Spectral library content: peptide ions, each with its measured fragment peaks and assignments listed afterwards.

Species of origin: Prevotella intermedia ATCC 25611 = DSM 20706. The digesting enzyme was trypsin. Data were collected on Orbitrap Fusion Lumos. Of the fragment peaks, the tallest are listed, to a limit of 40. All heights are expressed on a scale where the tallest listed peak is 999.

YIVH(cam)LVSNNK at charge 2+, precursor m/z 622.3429
86.096	246	immonium L/I
110.071	211	immonium H
120.080	149	?
129.102	999	y1-H2O
130.086	222	y1-NH3
136.075	490	immonium Y
147.113	422	y1
175.119	234	?
186.124	140	?
187.144	110	?
214.118	141	?
225.098	355	?
226.119	233	?
244.129	154	y2-NH3
249.098	167	?
249.160	433	a2
261.155	172	y2
277.155	221	b2
282.181	118	?
323.135	116	?
410.167	114	?
462.231	206	y4
484.270	371	y8(2+)
540.812	170	y9(2+)
570.304	281	b4
613.827	240	p-NH3(2+)
655.393	135	a5
683.389	298	b5
782.458	463	b6
846.338	152	?
868.467	119	y7
869.485	189	b7
933.483	232	?
945.401	130	?
965.520	124	b8-H2O
967.533	220	y8
983.531	210	b8
1020.515	320	?
1097.579	143	b9
1098.563	297	?
Match confidence: highly likely, 90%